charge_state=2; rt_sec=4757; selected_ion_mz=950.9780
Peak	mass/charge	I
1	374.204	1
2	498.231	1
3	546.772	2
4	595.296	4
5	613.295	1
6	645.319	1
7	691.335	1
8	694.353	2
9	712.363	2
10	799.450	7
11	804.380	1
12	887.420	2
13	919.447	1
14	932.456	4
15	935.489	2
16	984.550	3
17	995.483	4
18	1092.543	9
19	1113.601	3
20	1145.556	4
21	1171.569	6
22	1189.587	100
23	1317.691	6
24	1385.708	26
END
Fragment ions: b6-18 at 498.231, y10(2+) at 546.772, y11(2+) at 595.296, b7 at 613.295, b8-18 at 694.353, b8 at 712.363, y9 at 995.483, y10 at 1092.543, y11-18 at 1171.569, y11 at 1189.587, y13 at 1385.708
Peptide matches:
1. SGSGINPVPPPTSASFTER 0.90
Elemental formula: C82H129N23O29 | Calculated monoisotopic mass: 1899.9327 Da | Intensity explained: 82% | Backbone bonds with an ion: 5 of 18

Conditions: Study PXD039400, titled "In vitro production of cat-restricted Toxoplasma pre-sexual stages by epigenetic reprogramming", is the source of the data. Species in the dataset: Homo sapiens and Toxoplasma gondii RH. Conditions of this sample: strain: RH AP2XII-1 mAID / AP2XI-2 mAID; material: infected human foreskin fibroblast cells; genotype: AP2XII-1 and AP2XI-2 conditional double knockdown (auxin-inducible degron); treatment: indole-3-acetic acid (AP2 depletion); time: 48 h; medium: DMEM with 10% fetal bovine serum. The digestion used trypsin. The instrument in this experiment was Q Exactive HF.